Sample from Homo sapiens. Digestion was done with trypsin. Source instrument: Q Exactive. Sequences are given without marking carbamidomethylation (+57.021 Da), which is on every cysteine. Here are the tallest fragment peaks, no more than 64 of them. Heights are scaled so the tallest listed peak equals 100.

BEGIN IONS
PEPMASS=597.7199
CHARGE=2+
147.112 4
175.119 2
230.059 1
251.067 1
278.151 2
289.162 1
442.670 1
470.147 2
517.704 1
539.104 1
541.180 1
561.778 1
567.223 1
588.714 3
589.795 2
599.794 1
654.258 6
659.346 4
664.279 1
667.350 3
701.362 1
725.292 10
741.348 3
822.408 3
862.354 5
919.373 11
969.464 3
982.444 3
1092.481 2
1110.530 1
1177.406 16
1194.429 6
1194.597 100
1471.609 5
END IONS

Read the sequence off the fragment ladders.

The precursor is at m/z 597.7199, its charge is 2+, and its neutral mass is 1193.425 Da.

Series: y; read from: C-terminus; start: water plus a proton (19.018):
y1 147.112: +128.094 = K
y2 278.151: +131.039 = M
y4 567.223: +289.072 = possibly C(+57.02) + E (order not shown)
y5 654.258: +87.035 = S
y6 725.292: +71.034 = A
y7 862.354: +137.062 = H
y8 919.373: +57.019 = G
From the end of the y ladder to the whole peptide (MH+): 275.06 = possibly C(+57.02) + D (order not shown)

b series, N-terminal residue first, counted from a proton (1.007):
b(n) 470.147: +469.140 = a gap, left open
b(n) 541.180: +71.033 = A

The steps fix [gap 275.06]GHAS[gap 289.072]MK, where a mass stands for residues that they leave open.

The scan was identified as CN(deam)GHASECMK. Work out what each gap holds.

275.06 Da is C(cam)N(deam), whose residues add up to 275.058.
289.072 Da is EC(cam), whose residues add up to 289.073.
Whole peptide: calculated 1193.426 Da, measured 1193.425.

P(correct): 0.99
Annotated peaks: 147.112 [y1] | 278.151 [y2] | 470.147 [b4] | 517.704 [y9^2] | 541.180 [b5] | 567.223 [y4] | 588.714 [prec-H2O^2] | 654.258 [y5] | 725.292 [y6] | 862.354 [y7] | 919.373 [y8] | 1194.429 [prec]